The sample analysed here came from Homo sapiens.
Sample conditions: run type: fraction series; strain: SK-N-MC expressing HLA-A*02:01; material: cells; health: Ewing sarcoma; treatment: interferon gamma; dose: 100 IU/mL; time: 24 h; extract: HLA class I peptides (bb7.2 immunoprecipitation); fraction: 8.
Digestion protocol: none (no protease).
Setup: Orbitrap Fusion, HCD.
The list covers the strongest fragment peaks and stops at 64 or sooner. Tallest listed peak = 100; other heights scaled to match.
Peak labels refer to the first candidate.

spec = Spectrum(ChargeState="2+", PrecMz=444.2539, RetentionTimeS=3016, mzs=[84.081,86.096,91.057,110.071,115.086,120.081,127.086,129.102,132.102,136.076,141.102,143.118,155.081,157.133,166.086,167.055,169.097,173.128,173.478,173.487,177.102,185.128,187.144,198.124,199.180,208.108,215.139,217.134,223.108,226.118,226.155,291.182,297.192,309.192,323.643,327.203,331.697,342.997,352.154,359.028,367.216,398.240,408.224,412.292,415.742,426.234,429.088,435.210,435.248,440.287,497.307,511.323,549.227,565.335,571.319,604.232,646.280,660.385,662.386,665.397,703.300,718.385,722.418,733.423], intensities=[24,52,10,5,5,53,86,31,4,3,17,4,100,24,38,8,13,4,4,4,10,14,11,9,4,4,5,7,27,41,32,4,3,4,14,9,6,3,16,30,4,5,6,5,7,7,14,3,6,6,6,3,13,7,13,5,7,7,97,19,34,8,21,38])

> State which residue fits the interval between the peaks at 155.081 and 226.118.
Subtraction gives 71.037, which matches the residue mass of alanine (A) (71.037).

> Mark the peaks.
166.09,y1 +F
223.11,y2 +G
565.34,y5 +KTL
662.39,y6 +P
331.70,y6 2+
733.42,y7 +A
367.22,y7 2+
415.74,y8 2+ +P
155.08,b2 +GP
226.12,b3 +A
665.40,b7
722.42,b8 +G
208.11,b3-H2O
217.13,b5-H2O 2+
127.09,a2
198.12,a3
435.25,parent-H2O 2+
141.10,internal PA-CO
169.10,internal PA
187.14,internal TL-CO
215.14,internal TL
226.16,internal PK
297.19,internal APK
309.19,internal PKT-H2O
327.20,internal PKT
398.24,internal APKT
440.29,internal PKTL
497.31,internal PKTLG
84.08,imm K-NH3
86.10,imm L/I
120.08,imm F

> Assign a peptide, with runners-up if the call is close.
1. GPAPKTLGF (very high, 99%)

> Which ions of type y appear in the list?
y1, y2, y5, y6, y7 and y8.

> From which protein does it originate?
Helicase-like transcription factor (HLTF, Q14527), residues 172 to 180.

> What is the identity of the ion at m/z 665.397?
Identity of m/z 665.397: b7 - the first 7 residues (GPAPKTL), charge 1+.

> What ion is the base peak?
m/z 155.081 corresponds to b2, i.e. the first 2 residues (GP), charge 1+.